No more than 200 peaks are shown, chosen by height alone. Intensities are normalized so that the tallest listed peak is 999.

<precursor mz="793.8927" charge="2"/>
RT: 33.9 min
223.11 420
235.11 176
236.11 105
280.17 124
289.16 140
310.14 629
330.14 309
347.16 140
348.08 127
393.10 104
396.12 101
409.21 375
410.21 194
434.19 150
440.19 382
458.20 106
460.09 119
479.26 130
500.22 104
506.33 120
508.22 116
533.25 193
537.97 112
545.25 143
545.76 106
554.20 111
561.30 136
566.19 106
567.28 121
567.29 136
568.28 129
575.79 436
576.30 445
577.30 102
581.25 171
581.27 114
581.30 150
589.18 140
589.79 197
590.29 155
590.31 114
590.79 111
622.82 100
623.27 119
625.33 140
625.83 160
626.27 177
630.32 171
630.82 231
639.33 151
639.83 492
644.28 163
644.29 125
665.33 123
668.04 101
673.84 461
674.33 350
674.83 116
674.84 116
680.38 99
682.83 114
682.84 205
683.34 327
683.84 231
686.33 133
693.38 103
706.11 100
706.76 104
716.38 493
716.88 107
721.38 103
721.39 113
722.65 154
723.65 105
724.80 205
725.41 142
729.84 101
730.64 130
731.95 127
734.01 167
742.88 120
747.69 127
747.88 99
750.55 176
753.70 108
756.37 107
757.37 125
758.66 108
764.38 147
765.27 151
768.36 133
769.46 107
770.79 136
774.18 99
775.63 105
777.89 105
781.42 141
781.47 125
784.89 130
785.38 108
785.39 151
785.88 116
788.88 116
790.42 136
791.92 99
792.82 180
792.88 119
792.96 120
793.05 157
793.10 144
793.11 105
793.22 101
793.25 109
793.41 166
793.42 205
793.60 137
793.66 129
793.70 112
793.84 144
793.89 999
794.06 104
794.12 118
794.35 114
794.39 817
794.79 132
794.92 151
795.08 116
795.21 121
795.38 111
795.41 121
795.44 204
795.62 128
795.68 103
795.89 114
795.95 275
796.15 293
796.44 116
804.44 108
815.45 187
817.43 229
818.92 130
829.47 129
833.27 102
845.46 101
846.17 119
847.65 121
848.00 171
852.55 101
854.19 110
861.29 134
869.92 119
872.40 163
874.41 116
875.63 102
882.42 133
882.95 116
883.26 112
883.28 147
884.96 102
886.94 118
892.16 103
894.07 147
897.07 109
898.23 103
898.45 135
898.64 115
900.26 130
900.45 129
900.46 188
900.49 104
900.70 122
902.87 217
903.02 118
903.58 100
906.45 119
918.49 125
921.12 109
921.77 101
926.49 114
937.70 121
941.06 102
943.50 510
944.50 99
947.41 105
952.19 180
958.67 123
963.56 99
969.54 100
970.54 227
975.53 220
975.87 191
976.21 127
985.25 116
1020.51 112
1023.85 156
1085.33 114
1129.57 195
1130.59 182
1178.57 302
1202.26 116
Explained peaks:
223.11 → y2 +FG
310.14 → y3 +S
409.21 → y4 +V
716.38 → y7 +HGI
815.45 → y8 +V
943.50 → y9 +Q
1129.57 → y10 +W
330.14 → b4
458.20 → b5 +Q
644.28 → b6 +W
533.25 → b10++
1178.57 → b11 +I
589.79 → b11++
639.33 → b12++ +V
682.84 → b13++ +S
756.37 → b14++ +F
561.30 → y6-H2O
440.19 → b5-H2O
626.27 → b6-H2O
581.27 → b11-NH3++
630.32 → b12-H2O++
630.82 → b12-NH3++
673.84 → b13-H2O++
784.89 → p-H2O++
785.39 → p-NH3++
793.89 → p++
410.21 → y4 isotope
590.29 → b11++ isotope
674.33 → b13-H2O++ isotope
674.84 → b13-H2O++ 2nd isotope
683.34 → b13++ isotope
683.84 → b13++ 2nd isotope
944.50 → y9 isotope
Match: ASNGQWQVHGIVSFG
Confidence: 99%
Chemical formula: C71H103N21O21; Calculated monoisotopic mass: 1585.7637 Da; Mass error: +4.5 ppm; Explained intensity: 28%; Cleavages seen: 10 of 14; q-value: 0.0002; Precursor neutral mass: 1585.771 Da; Stretches of unproven order: A1-G4, H9-G10

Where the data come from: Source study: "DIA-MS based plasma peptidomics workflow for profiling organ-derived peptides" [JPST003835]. Species of origin: Mus musculus. Experimental condition: material: pancreas; extract: endogenous peptide extract. Protease: none. The mass spectrometer used for acquisition was timsTOF HT.